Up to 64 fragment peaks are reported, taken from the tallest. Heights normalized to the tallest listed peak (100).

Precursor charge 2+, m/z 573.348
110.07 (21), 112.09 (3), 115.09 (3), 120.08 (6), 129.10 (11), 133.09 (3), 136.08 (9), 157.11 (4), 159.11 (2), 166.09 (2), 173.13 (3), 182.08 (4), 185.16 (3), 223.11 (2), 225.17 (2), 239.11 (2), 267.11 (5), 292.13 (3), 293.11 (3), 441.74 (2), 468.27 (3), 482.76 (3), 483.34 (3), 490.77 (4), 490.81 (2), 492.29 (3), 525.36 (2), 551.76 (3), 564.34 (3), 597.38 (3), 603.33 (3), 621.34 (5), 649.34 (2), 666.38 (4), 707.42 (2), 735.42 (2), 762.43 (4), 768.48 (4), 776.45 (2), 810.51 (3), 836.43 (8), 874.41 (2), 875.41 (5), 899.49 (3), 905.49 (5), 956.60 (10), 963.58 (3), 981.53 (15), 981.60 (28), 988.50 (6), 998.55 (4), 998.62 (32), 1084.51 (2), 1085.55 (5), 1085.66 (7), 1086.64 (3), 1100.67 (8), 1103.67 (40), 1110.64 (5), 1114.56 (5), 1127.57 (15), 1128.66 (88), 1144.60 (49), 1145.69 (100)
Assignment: IVRRERIGF
Assignment confidence: 90%
Matched intensity: 24%; Bonds covered: 5 of 8; Protein match: Polypeptide N-acetylgalactosaminyltransferase 5 (GALNT5, Q7Z7M9); Protein's organism: Homo sapiens; Residues the ladder does not order: I1-R4
Ion assignments:
112.09: imm. R-NH3
120.08: imm. F
166.09: y1
185.16: a2
223.11: y2
490.81: b8^2
492.29: y4
525.36: b4
564.34: parent-H2O^2
603.33: y5-H2O
621.34: y5
810.51: b6
963.58: b8-NH3
1145.69: parent

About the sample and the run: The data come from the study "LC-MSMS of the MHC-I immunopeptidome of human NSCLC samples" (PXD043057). organism=Homo sapiens. The sample: material: lung tumor tissue; clinical group: non-small cell lung carcinoma; extract: MHC class I immunoprecipitation (W6/32), eluted peptides. Which protease was used? None; the peptides were measured undigested. Spectra were acquired on orbitrap.